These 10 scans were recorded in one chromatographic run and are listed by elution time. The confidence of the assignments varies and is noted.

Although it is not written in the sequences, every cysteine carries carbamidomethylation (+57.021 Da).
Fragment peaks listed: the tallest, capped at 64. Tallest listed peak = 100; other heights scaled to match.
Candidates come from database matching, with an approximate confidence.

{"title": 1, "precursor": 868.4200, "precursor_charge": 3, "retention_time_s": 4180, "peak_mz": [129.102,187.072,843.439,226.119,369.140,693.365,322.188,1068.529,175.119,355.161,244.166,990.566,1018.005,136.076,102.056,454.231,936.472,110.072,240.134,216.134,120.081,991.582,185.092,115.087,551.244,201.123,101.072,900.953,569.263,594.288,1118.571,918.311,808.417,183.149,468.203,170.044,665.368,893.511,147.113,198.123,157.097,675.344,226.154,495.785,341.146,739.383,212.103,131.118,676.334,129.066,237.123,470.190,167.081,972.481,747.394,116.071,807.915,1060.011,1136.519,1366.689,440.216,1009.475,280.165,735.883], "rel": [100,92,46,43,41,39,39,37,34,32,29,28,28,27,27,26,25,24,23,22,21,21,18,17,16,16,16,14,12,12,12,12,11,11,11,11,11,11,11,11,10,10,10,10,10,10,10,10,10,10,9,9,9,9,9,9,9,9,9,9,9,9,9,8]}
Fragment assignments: Imm-Q = 101.072, Imm-E = 102.056, Imm-H = 110.072, Imm-F = 120.081, Imm-Y = 136.076, y(1) = 175.119, a(3) = 212.103, y(3)²⁺ = 226.119, y(2) = 322.188, a(4) = 341.146, b(4) = 369.140, b(6)-H2O = 551.244, y(11)²⁺ = 675.344, y(13)²⁺ = 807.915, y(13)²⁺ iso1 = 808.417, y(14)²⁺ = 843.439, y(15)²⁺ = 900.953, y(16)²⁺ = 936.472, y(17)²⁺ = 1018.005, y(18)-NH3²⁺ = 1060.011, y(18)²⁺ = 1068.529
Proposed sequence: [-17.0265]-QAGEVTYADAHKERTNEGVIEFR, 0.99
Chemical formula: C112H171N33O39
Taxon: Homo sapiens
Measured neutral mass: 2602.238 Da

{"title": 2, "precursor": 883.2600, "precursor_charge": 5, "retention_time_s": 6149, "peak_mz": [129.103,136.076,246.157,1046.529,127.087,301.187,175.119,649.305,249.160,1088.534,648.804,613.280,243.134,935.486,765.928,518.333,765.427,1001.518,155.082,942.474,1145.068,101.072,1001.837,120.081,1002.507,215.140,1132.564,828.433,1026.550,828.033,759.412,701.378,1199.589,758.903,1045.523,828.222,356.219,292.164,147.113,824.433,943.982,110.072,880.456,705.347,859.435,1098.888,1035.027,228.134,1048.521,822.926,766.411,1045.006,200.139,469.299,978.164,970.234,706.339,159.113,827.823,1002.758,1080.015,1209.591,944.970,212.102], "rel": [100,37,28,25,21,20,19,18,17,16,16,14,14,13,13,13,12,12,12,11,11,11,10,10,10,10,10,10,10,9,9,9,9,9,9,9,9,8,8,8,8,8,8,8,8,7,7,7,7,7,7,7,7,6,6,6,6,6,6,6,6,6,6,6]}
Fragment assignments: Imm-Q = 101.072, Imm-Y = 136.076, y(1) = 175.119, y(2) = 246.157, a(2) = 249.160, y(7)³⁺ = 292.164, int. LEL = 356.219, b(4) = 518.333, y(13)²⁺ = 701.378, y(14)²⁺ = 765.427, y(14)²⁺ iso1 = 765.928, y(15)²⁺ = 822.926, y(17)-NH3²⁺ = 935.486, y(17)²⁺ = 943.982, y(18)²⁺ = 1001.518, y(19)²⁺ = 1045.006, y(20)-NH3²⁺ = 1080.015, y(20)²⁺ = 1088.534, y(21)²⁺ = 1145.068
Proposed sequence: LYKLELEQTYQAKLDSAKLSSDQNDKAASAAREELKEAR at M+1, 0.65; alternatively LYKLELEQ[+0.9840]TYQAKLDSAKLSSDQNDKAASAAREELKEAR, 0.10; alternatively LYKLELEQTYQ[+0.9840]AKLDSAKLSSDQNDKAASAAREELKEAR, 0.10
Taxon: Homo sapiens
Measured neutral mass: 4411.264 Da (M+1 peak)

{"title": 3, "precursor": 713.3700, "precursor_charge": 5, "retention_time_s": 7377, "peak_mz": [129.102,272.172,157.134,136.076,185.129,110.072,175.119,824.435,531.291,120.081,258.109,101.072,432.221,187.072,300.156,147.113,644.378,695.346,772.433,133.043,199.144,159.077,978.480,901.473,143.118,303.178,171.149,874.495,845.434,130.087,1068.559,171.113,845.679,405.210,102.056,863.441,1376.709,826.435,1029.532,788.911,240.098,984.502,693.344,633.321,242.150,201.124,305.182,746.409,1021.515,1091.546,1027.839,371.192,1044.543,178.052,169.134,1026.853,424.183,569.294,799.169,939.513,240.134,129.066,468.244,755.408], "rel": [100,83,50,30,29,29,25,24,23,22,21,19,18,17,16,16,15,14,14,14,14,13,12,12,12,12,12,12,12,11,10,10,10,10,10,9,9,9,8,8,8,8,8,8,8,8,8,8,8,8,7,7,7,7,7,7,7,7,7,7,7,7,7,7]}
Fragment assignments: Imm-Q = 101.072, Imm-E = 102.056, Imm-H = 110.072, y(1)-H2O = 129.102, y(1)-NH3 = 130.087, Imm-Y = 136.076, y(1) = 147.113, a(2) = 157.134, b(2) = 185.129, y(2)-NH3 = 201.124, int. ADA = 258.109, b(3) = 300.156, y(3) = 305.182, b(4) = 371.192, y(7)-NH3²⁺ = 405.210, y(4) = 468.244, y(5) = 569.294, y(7) = 826.435, y(8) = 939.513, y(25)³⁺ = 1026.853, y(9) = 1068.559
Proposed sequence: LADALQELRAQHEDQVEQYKKELEKTYSAK at M+1, 0.85
Chemical formula: C155H249N43O53
Taxon: Homo sapiens
Measured neutral mass: 3561.814 Da (M+1 peak)

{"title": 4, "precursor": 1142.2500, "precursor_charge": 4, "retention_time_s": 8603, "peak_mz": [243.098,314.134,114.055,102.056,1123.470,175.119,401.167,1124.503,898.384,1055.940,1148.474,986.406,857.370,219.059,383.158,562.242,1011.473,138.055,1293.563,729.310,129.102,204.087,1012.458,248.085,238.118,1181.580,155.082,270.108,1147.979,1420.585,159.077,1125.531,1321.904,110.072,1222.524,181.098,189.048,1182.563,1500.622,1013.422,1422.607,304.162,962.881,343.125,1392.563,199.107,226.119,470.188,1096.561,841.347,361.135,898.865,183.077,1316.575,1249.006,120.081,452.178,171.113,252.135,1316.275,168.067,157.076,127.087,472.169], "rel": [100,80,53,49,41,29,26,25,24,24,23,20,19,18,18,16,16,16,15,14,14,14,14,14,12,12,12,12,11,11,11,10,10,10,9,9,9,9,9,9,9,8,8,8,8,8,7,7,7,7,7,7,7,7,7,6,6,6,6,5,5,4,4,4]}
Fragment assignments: Imm-E = 102.056, Imm-H = 110.072, y(1) = 175.119, int. PGA = 226.119, int. DPG = 270.108, y(2) = 304.162, int. ASSD = 361.135, y(8)²⁺ = 562.242, y(5) = 729.310, y(6) = 857.370, y(14)²⁺ = 898.384, y(15)²⁺ = 962.881, y(7) = 986.406, y(17)²⁺ = 1055.940, y(8) = 1123.470, y(9) = 1222.524, y(10) = 1293.563, y(11) = 1422.607
Proposed sequence: MAEASSDPGAEEREELLGPTAQWSVEDEEEAVHEQCQHER, 0.90
Chemical formula: C187H285N55O75S2
Taxon: Homo sapiens
Measured neutral mass: 4564.971 Da

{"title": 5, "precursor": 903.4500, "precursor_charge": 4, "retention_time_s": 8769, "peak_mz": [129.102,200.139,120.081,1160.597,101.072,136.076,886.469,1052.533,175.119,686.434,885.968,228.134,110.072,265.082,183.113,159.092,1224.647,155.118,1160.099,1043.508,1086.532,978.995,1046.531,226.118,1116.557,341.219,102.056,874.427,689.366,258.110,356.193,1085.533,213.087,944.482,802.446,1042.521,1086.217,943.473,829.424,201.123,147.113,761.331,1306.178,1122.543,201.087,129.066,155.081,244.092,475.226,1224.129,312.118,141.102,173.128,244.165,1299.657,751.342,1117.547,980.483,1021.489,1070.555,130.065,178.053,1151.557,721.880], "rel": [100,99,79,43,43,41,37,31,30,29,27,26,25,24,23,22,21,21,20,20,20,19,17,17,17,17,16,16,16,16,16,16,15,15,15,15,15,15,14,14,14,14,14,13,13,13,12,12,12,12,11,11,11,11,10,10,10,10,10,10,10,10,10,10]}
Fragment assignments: Imm-Q = 101.072, Imm-E = 102.056, Imm-F = 120.081, y(1)-H2O = 129.102, Imm-Y = 136.076, y(1) = 147.113, Imm-W = 159.092, a(2) = 200.139, int. EA = 201.087, y(2)-NH3 = 201.123, b(2) = 228.134, int. QE = 258.110, b(3) = 356.193, y(6) = 686.434, y(15)²⁺ = 829.424, y(16)²⁺ = 885.968, y(16)²⁺ iso1 = 886.469, y(17)²⁺ = 943.473, y(18)²⁺ = 978.995, y(27)³⁺ = 1042.521, y(19)²⁺ = 1052.533, y(28)³⁺ = 1085.533, y(21)²⁺ = 1160.099, y(21)²⁺ iso1 = 1160.597, y(22)²⁺ = 1224.129
Proposed sequence: NLQEAEEWYKSKFADLSEAANRNNDALRQAK at M+1, 0.90
Chemical formula: C155H241N47O53
Taxon: Homo sapiens
Measured neutral mass: 3609.771 Da (M+1 peak)

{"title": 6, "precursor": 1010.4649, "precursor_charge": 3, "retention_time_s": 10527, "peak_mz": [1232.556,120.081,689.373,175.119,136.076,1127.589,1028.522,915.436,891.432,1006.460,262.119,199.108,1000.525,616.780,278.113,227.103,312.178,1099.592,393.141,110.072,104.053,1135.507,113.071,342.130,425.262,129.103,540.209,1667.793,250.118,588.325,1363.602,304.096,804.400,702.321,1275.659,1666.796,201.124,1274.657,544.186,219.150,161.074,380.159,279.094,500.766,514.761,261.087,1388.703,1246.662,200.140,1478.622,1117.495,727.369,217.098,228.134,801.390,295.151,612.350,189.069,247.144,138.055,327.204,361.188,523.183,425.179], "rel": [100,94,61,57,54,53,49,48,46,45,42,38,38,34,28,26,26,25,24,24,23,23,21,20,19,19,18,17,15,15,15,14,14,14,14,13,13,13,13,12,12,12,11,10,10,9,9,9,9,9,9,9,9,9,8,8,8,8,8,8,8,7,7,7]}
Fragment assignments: Imm-M = 104.053, Imm-H = 110.072, Imm-F = 120.081, Imm-Y = 136.076, a(2) = 161.074, y(1) = 175.119, b(2) = 189.069, int. PE-CO = 199.108, int. NI-CO = 200.140, int. VF-CO = 219.150, int. PE = 227.103, int. NI = 228.134, int. VF = 247.144, int. NY-CO = 250.118, int. FN = 262.119, int. NY = 278.113, y(2)-NH3 = 295.151, b(3) = 304.096, y(2) = 312.178, int. VNI = 327.204, int. PED = 342.130, int. VFN = 361.188, int. NYD = 393.141, int. FNY = 425.179, y(3) = 425.262, b(9)²⁺ = 514.761, int. FNYD = 540.209, int. PEDSD = 544.186, y(4) = 588.325, y(10)²⁺ = 616.780, y(5) = 689.373, b(6) = 702.321, b(7) = 801.390, y(6) = 804.400, y(7) = 891.432, b(8) = 915.436, a(9) = 1000.525, y(8) = 1006.460, b(9) = 1028.522, a(10) = 1099.592, y(9)-H2O = 1117.495, b(10) = 1127.589, y(9) = 1135.507, y(10) = 1232.556, a(11) = 1246.662, b(11) = 1274.657, b(11) iso1 = 1275.659, y(11) = 1363.602, b(12) = 1388.703, y(12) = 1478.622, b(14) = 1666.796, b(14) iso1 = 1667.793
Proposed sequence: GMDIERVNIVFNYDMPEDSDTYLHR, 0.99
Chemical formula: C131H197N35O44S2
Taxon: Homo sapiens
Measured neutral mass: 3028.373 Da

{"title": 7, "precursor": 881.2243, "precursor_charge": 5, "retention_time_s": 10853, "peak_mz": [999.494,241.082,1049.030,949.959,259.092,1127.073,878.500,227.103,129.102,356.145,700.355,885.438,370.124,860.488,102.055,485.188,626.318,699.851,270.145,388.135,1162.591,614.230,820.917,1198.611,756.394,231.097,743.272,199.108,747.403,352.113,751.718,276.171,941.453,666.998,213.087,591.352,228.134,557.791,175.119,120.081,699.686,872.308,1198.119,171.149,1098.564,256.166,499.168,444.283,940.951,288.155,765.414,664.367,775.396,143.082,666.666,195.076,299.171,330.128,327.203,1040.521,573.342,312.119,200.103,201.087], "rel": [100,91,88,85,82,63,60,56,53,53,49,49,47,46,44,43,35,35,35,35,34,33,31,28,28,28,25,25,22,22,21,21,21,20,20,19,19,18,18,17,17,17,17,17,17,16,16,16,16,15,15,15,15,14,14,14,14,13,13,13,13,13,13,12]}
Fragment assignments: Imm-E = 102.055, Imm-F = 120.081, int. AA = 143.082, y(1) = 175.119, int. TP = 199.108, int. AAG = 200.103, int. EA = 201.087, int. PE = 227.103, int. AGV = 228.134, int. EE-CO = 231.097, int. EE-H2O = 241.082, int. GVV = 256.166, int. EE = 259.092, b(3)-H2O = 270.145, int. FK = 276.171, b(3) = 288.155, int. AAGV = 299.171, int. EEA-H2O = 312.119, int. AGVV = 327.203, int. EEA = 330.128, int. PEE = 356.145, int. EEE-H2O = 370.124, int. EEE = 388.135, int. KTTI = 444.283, int. PEEE = 485.188, y(10)²⁺ = 557.791, int. PEEEE = 614.230, y(11)²⁺ = 626.318, b(6) = 664.367, y(17)³⁺ = 666.666, y(17)³⁺ iso1 = 666.998, y(18)³⁺ = 699.686, y(12)²⁺ = 699.851, y(12)²⁺ iso1 = 700.355, int. PEEEEE = 743.272, b(7)-H2O = 747.403, y(20)³⁺ = 751.718, y(13)²⁺ = 756.394, b(7) = 765.414, y(21)³⁺ = 775.396, y(14)²⁺ = 820.917, b(8)-H2O = 860.488, b(8) = 878.500, y(15)²⁺ = 885.438, y(16)-H2O²⁺ = 940.951, y(16)-NH3²⁺ = 941.453, y(16)²⁺ = 949.959, y(17)²⁺ = 999.494, y(18)-NH3²⁺ = 1040.521, y(18)²⁺ = 1049.030, y(19)²⁺ = 1098.564, y(20)²⁺ = 1127.073, y(21)²⁺ = 1162.591, y(22)²⁺ = 1198.119, y(22)²⁺ iso1 = 1198.611
Proposed sequence: STVFKTTIPEEEEEEEEAAGVVVEEELFHQQGTPRASNR, 0.90
Chemical formula: C188H293N51O71
Taxon: Homo sapiens
Measured neutral mass: 4401.085 Da

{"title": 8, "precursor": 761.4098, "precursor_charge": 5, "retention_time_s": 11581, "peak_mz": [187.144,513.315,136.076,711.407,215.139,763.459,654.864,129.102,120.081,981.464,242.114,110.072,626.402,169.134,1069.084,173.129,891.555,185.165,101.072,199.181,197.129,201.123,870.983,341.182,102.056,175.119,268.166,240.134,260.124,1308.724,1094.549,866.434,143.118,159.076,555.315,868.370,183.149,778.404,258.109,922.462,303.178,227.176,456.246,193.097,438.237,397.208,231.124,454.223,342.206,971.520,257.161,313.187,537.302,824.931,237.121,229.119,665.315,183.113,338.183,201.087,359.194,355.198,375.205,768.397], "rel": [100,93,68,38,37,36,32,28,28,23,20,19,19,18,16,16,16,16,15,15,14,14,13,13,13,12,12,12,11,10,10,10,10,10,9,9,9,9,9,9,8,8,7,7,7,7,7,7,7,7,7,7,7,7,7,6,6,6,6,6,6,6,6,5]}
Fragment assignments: Imm-E = 102.056, Imm-H = 110.072, Imm-Y = 136.076, int. TG = 159.076, int. TV-CO = 173.129, y(1) = 175.119, int. TV-H2O = 183.113, a(2) = 187.144, b(2)-H2O = 197.129, int. AE = 201.087, int. TV = 201.123, b(2) = 215.139, int. ID = 229.119, int. TGT-H2O = 242.114, y(5)²⁺ = 257.161, int. AEG = 258.109, int. TGT = 260.124, int. PVA = 268.166, y(3) = 303.178, int. VTH = 338.183, b(4)-H2O = 355.198, int. TGTV = 359.194, int. PVAE = 397.208, b(5)-H2O = 456.246, y(5) = 513.315, b(6)-H2O = 555.315, y(6) = 626.402, y(12)²⁺ = 654.864, y(13)²⁺ = 711.407, y(7) = 763.459, b(16)-H2O²⁺ = 768.397, b(17)-H2O²⁺ = 824.931, y(16)²⁺ = 870.983, y(8) = 891.555, y(20)²⁺ = 1069.084, y(12) = 1308.724
Proposed sequence: TLTGTVIDSGDGVTHVIPVAEGYVIGSCIKHIPIAGR, 0.90
Chemical formula: C168H276N46O52S
Taxon: Homo sapiens
Measured neutral mass: 3802.013 Da

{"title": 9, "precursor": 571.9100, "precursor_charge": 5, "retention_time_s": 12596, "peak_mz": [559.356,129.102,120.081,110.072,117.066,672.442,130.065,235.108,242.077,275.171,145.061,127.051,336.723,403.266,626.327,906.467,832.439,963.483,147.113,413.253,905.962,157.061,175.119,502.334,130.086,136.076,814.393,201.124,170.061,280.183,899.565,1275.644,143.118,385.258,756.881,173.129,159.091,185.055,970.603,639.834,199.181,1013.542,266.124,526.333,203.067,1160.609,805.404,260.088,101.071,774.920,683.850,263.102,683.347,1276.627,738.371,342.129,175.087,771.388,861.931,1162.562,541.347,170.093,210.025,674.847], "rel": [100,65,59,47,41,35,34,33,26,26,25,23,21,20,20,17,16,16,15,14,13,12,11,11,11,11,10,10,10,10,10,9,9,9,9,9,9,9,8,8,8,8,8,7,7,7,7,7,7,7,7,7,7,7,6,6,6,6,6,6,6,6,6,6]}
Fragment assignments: Imm-Q = 101.071, Imm-H = 110.072, a(2) = 117.066, Imm-F = 120.081, b(2)-H2O = 127.051, y(1)-H2O = 129.102, y(1)-NH3 = 130.086, b(2) = 145.061, y(1) = 147.113, int. SD-H2O = 185.055, y(2)-NH3 = 201.124, int. SD = 203.067, int. DF-CO = 235.108, b(3)-H2O = 242.077, b(3) = 260.088, int. DF = 263.102, int. HQ = 266.124, y(3) = 275.171, y(6)²⁺ = 280.183, y(7)²⁺ = 336.723, y(4)-H2O = 385.258, y(4) = 403.266, y(5) = 502.334, y(6) = 559.356, y(7) = 672.442, y(10) = 899.565, y(11) = 970.603
Proposed sequence: GSDFDCELRLLIHQSLAGGIIGVKGAK at M+1, 0.85; alternatively GSDFDCELRLLIHQ[+0.9840]SLAGGIIGVKGAK, 0.05
Either deamidation, or the instrument picked a heavier isotope.
Chemical formula: C125H208N36O38S
Taxon: Homo sapiens
Measured neutral mass: 2854.514 Da (M+1 peak)

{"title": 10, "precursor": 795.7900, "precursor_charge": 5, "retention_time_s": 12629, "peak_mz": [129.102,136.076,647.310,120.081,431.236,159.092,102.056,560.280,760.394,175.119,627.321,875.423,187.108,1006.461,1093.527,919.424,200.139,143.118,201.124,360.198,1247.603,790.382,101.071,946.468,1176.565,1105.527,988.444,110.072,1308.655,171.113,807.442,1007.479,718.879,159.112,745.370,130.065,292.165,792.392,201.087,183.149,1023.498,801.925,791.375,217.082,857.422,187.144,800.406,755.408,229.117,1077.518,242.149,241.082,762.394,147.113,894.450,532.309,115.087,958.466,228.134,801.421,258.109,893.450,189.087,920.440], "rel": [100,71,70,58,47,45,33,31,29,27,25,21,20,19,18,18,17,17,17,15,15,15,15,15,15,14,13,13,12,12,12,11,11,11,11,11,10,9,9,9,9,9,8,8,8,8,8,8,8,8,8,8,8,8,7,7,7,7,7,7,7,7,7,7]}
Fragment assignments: Imm-Q = 101.071, Imm-E = 102.056, Imm-F = 120.081, Imm-Y = 136.076, int. VA-CO = 143.118, Imm-W = 159.092, int. VA = 171.113, y(1) = 175.119, a(2) = 187.108, int. ES-CO = 189.087, int. AK = 200.139, int. EA = 201.087, int. LS = 201.124, int. ES = 217.082, int. NL = 228.134, int. DL = 229.117, int. VAA = 242.149, int. YK = 292.165, y(3) = 360.198, y(4) = 431.236, y(5) = 560.280, b(5) = 627.321, y(6) = 647.310, y(13)²⁺ = 718.879, b(13)²⁺ = 745.370, y(7) = 760.394, a(6) = 762.394, b(6) = 790.382, parent-NH3⁵⁺ = 792.392, y(14)²⁺ = 800.406, y(8) = 875.423, y(15)²⁺ = 893.450, b(7) = 919.424, b(8)-H2O = 988.444, b(8) = 1006.461, y(10) = 1093.527, b(9) = 1105.527, b(10) = 1176.565, b(11) = 1247.603, y(12) = 1308.655
Proposed sequence: DVRQQYESVAAKNLQ[+0.9840]EAEEWYKSKFADLSEAANR, 0.55; alternatively DVRQQYESVAAKNLQEAEEWYKSKFADLSEAANR at M+1, 0.35; alternatively DVRQQYESVAAKN[+0.9840]LQEAEEWYKSKFADLSEAANR, 0.05
Taxon: Homo sapiens
Measured neutral mass: 3973.914 Da

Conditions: The sample derives from Homo sapiens. Sample details: material: peripheral blood mononuclear cells; treatment: inflammatory stimulation plus dexamethasone; extract: nuclear proteins; method: Q Exactive LC-MS/MS. The protein sample was treated with trypsin for digestion. Spectra were acquired by HCD fragmentation.